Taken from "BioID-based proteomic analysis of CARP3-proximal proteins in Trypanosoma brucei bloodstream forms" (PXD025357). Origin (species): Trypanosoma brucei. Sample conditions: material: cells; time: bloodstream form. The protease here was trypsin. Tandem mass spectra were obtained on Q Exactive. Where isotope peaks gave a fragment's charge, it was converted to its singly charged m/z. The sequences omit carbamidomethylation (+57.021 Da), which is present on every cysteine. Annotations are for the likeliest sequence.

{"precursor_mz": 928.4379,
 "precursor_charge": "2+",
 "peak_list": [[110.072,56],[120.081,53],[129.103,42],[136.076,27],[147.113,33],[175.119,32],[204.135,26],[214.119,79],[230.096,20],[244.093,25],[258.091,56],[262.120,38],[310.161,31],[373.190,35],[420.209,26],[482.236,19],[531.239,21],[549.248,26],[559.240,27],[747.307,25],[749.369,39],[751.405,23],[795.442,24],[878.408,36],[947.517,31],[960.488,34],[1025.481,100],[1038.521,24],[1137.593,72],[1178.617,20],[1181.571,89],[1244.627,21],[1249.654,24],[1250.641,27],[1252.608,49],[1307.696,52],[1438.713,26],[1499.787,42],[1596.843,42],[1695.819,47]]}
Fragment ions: 120.081: Imm-F; 129.103: y1-H2O; 147.113: y1; 204.135: y2; 214.119: b2; 420.209: y4; 531.239: y5-H2O; 549.248: y5; 749.369: y7; 878.408: y8; 1025.481: y9; 1181.571: y11; 1252.608: y12
Peptide candidates:
  VNFNEAGVFESIESEGK, 0.99
PTMs: none
Chemical formula: C81H122N20O30
Precursor mass error: -1.3 ppm
Explained intensity: 41%
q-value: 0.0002
Protein: Rab GDP dissociation inhibitor (Tb03.48K5.180, Q582R7)
Location: 257-273